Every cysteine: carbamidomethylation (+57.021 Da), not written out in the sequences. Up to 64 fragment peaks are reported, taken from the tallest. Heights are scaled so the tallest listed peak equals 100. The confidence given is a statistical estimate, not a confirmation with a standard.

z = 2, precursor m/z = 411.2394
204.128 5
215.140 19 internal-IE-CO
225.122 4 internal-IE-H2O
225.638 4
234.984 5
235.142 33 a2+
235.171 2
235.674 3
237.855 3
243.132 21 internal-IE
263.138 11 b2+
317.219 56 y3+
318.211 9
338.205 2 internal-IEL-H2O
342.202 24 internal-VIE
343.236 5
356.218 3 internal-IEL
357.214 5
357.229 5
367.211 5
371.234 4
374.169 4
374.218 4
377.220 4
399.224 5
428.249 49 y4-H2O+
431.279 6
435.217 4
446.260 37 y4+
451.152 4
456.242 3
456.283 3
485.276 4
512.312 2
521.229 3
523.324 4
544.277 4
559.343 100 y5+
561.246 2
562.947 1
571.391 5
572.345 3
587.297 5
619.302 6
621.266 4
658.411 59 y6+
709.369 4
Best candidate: YVIELGK
Reliability: 90%
Formula: C39H64N8O11; Precursor error: -6.3 ppm; Matched intensity: 75%; Cleavages seen: 4 of 6; Protein: Cysteine desulfurase subunit SufE (sufE, A0A0H3C7C1); Protein positions: 28-34; Observed mass: 820.464 Da

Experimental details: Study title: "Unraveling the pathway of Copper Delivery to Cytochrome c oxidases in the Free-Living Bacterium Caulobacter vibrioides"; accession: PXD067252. Material from Caulobacter vibrioides NA1000 was analysed. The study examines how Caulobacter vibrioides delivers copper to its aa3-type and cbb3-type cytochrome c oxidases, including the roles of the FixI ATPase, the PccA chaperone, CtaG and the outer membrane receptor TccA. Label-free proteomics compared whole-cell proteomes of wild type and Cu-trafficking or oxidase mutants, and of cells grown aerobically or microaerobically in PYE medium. Washed cell pellets lysed by pressure disruption with 0.01% SDS; FASP with DTT/iodoacetamide and overnight trypsin digestion; nanoElute C18 25 cm nano-LC coupled to timsTOF Pro, DDA-PASEF, Mascot search. The sample: strain: NA1000; material: whole cells. The sample was digested using trypsin. Recorded on timsTOF Pro.